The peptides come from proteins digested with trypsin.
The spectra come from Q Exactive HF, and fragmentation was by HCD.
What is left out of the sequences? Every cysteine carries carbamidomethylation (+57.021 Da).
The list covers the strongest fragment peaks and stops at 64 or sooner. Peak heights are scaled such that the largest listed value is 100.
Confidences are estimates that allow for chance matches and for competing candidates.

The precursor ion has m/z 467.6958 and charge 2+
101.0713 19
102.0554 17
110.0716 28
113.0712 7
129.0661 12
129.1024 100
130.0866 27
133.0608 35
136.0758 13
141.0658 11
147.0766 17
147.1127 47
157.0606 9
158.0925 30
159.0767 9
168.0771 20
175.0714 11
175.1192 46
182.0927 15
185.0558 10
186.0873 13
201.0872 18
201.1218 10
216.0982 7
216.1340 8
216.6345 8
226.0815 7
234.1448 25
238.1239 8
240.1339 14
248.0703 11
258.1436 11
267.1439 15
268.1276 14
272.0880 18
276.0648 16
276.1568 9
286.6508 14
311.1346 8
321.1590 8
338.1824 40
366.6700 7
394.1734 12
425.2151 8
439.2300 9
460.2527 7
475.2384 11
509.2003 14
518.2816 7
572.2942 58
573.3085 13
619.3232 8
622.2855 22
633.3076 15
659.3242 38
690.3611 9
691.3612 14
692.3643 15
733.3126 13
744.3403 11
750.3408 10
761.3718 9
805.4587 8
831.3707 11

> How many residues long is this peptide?
Peptide length = 7 residues.

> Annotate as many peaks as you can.
y1 (175.1192), y2 (338.1824), y3 (475.2384), y4 (572.2942), y4^2+ (286.6508), y5 (659.3242), b2 (276.0648), y1-17 (158.0925), y2-17 (321.1590), a2 (248.0703), immonium H (110.0716), immonium Y (136.0758)

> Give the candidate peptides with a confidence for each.
DCSPHYR (prob. 0.99)
Looks chimeric with: NAQLDCSK, 2+, precursor 468.22. Ions: y1 (147.1127), b2 (186.0873), y2 (234.1448), y3 (394.1734), y4 (509.2003), y5 (622.2855), y6 (750.3408)